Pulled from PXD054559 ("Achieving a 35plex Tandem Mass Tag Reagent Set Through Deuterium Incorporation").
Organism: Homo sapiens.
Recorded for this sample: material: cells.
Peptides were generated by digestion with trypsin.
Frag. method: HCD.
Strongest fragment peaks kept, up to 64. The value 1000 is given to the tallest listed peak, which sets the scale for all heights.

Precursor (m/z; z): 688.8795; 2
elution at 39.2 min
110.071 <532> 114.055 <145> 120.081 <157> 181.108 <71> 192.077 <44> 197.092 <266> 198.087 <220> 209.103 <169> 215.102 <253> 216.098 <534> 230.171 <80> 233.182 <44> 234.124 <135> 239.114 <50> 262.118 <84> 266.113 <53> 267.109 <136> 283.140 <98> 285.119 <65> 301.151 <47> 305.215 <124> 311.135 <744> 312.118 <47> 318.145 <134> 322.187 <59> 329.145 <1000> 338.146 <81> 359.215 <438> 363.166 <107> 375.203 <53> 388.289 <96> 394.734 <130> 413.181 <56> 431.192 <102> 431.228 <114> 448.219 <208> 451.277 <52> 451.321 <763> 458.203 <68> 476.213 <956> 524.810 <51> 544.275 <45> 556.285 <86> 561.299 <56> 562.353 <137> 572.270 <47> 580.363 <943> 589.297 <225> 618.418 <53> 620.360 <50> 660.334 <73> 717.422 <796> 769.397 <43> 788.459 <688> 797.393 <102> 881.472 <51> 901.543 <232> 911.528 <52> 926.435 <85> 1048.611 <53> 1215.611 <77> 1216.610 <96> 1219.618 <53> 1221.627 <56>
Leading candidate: (+42.01)-ATNFLAHEK(+304.21)
Confidence in the match: very strong
Could also be: -
Modifications: acetylation on the N-terminus and a TMTpro tag on K9; Elemental formula: C56[13C]7H98N14[15N]2O18; Intensity explained: 85%; Bonds covered: 8 of 8; Source protein: Elongation factor 1-delta (EEF1D, P29692); Residues: 2-10; Organism: Homo sapiens; Order taken from the database: none
Annotated peaks: Imm-H 110.071 | b1+ 114.055 | Imm-F 120.081 | internal AH-CO 181.108 | b2-H2O+ 197.092 | internal TN-H2O 198.087 | internal AH 209.103 | b2+ 215.102 | internal TN 216.098 | internal NF-CO 234.124 | internal HE-CO 239.114 | internal NF 262.118 | internal HE 267.109 | a3+ 301.151 | whole tag 305.215 | b3-H2O+ 311.135 | b3-NH3+ 312.118 | internal LAH 322.187 | b3+ 329.145 | internal AHE 338.146 | internal TNF 363.166 | internal NFL 375.203 | y4++ 394.734 | a4+ 448.219 | y5++ 451.277 | y1+ 451.321 | b4-H2O+ 458.203 | b4+ 476.213 | y6++ 524.810 | a5+ 561.299 | y2-H2O+ 562.353 | b5-NH3+ 572.270 | y2+ 580.363 | b5+ 589.297 | b6+ 660.334 | y3+ 717.422 | a7+ 769.397 | y4+ 788.459 | b7+ 797.393 | y5+ 901.543 | b8+ 926.435 | y6+ 1048.611